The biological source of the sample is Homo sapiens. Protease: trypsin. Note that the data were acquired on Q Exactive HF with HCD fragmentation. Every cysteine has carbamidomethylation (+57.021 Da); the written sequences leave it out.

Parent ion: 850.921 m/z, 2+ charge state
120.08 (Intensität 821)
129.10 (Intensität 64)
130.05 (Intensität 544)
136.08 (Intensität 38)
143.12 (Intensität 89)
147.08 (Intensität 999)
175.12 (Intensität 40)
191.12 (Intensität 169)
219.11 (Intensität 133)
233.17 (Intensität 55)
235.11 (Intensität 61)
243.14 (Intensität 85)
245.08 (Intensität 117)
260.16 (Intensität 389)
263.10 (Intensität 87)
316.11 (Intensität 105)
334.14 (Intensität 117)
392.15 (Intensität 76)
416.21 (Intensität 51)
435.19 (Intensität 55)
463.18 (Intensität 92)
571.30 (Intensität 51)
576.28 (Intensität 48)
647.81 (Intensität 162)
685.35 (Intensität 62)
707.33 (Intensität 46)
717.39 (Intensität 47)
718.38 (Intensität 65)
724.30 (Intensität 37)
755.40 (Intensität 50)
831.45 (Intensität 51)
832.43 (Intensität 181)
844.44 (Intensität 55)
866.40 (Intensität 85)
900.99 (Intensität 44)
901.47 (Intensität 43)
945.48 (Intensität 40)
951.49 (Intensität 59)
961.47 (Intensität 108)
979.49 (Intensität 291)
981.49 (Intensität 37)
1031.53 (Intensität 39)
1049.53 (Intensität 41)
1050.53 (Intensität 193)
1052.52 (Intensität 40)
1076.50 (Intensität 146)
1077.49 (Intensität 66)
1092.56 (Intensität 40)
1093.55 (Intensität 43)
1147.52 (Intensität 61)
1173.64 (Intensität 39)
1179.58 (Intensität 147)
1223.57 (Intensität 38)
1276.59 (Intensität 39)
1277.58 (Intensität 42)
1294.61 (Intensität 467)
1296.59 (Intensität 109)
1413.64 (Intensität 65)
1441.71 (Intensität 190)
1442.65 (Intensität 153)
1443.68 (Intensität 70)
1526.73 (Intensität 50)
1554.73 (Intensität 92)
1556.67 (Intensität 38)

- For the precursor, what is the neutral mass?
  Applying (m/z − 1.00728) × 2 yields 1699.827 Da.

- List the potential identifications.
  FADEFNK[Methyl]LAEDFLQ
Reliability: high, 90%
Next best: none found

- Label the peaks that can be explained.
  y1 +Q = 147.08, y2 +L = 260.16, b2 +FA = 219.11, b3 +D = 334.14, b4 +E = 463.18, b6 +FN = 724.30, b7 +K[Methyl] = 866.40, b8 +L = 979.49, b9 +A = 1050.53, b10 +E = 1179.58, b11 +D = 1294.61, b11^2 = 647.81, b13 +FL = 1554.73, y1-NH3 = 130.05, y2-NH3 = 243.14, b8-H2O = 961.47, b11-H2O = 1276.59, b11-NH3 = 1277.58, a2 = 191.12, a4 = 435.19, int DF-CO = 235.11, int DE = 245.08, int DF = 263.10, int ADE = 316.11, int DEF = 392.15, imm F = 120.08

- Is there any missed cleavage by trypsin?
  None present.

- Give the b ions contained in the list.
  b2, b3, b4, b6, b7, b8, b9, b10, b11 and b13.

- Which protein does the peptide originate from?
  Serine hydrolase BPHL (BPHL, Q86WA6), residues 278 to 291.